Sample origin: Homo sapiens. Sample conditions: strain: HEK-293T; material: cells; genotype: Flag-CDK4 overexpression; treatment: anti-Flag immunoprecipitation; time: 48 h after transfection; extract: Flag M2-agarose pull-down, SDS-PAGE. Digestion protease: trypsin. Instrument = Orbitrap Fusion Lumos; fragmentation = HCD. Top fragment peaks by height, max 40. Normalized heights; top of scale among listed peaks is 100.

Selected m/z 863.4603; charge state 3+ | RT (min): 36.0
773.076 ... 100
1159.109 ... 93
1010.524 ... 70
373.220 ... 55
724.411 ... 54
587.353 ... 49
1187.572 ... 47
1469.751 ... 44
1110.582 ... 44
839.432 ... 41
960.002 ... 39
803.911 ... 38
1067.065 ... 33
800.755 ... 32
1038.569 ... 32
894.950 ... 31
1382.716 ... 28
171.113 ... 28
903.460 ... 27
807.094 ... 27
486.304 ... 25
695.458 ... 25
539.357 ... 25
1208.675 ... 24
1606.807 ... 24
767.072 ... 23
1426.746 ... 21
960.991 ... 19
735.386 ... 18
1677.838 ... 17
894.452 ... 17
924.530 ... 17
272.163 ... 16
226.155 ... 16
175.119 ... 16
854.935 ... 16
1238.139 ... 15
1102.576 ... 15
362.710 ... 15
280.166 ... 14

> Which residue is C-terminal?
Arginine, symbol R.

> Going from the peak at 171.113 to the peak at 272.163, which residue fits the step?
It works out to 101.050, which fits threonine (T) (residue mass 101.048).

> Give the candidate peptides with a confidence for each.
* LGTPSLTLQAHSC[Propionamide]GINSLHTLPTR, probability 90%

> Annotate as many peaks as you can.
171.113 -> b2 | 175.119 -> y1 | 272.163 -> b3 | 362.710 -> y6^2+ | 373.220 -> y3 | 486.304 -> y4 | 587.353 -> y5 | 724.411 -> y6 | 735.386 -> y13^2+ | 773.076 -> y21^3+ | 803.911 -> y14^2+ | 839.432 -> y15^2+ | 894.452 -> y16-H2O^2+ | 894.950 -> y16-NH3^2+ | 903.460 -> y16^2+ | 924.530 -> y8 | 960.002 -> y17^2+ | 1010.524 -> y18^2+ | 1038.569 -> y9 | 1067.065 -> y19^2+ | 1110.582 -> y20^2+ | 1159.109 -> y21^2+ | 1208.675 -> y11 | 1238.139 -> y23^2+ | 1382.716 -> y12 | 1469.751 -> y13 | 1606.807 -> y14 | 1677.838 -> y15